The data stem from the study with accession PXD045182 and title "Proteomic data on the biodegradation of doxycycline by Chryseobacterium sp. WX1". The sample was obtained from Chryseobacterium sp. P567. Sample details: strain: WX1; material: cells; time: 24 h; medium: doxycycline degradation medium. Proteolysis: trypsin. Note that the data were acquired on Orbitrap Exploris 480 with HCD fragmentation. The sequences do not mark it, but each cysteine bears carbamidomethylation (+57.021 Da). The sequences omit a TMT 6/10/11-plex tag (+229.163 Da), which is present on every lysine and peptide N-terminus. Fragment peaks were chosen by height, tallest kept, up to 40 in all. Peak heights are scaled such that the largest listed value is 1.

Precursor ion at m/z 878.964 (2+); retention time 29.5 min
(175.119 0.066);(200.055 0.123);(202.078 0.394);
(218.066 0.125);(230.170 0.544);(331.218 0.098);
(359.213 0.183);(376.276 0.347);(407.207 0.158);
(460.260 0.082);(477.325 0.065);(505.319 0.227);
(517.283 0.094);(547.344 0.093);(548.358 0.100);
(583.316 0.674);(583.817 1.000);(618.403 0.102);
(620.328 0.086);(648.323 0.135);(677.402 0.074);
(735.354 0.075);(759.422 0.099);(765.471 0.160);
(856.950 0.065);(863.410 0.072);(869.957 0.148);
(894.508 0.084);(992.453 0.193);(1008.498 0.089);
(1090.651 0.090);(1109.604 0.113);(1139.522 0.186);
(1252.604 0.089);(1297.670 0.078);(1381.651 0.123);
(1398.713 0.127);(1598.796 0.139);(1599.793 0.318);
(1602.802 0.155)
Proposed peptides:
* ETGMSQEFIEK (99%)
Chemical formula: C71[13C]8H127N15[15N]2O25S
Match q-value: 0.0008
Fragment matches: y1 +K at 376.28 | y2 +E at 505.32 | y3 +I at 618.40 | y4 +F at 765.47 | y5 +E at 894.51 | y7 +SQ at 1109.60 | y9 +GM at 1297.67 | y10 +T at 1398.71 | b1 +E at 359.21 | b2 +T at 460.26 | b3 +G at 517.28 | b4 +M at 648.32 | b5 +S at 735.35 | b6 +Q at 863.41 | b7 +E at 992.45 | b8 +F at 1139.52 | b9 +I at 1252.60 | b10 +E at 1381.65 | a1 at 331.22 | a4 at 620.33 | precursor-H2O++ at 869.96 | intact tag at 230.17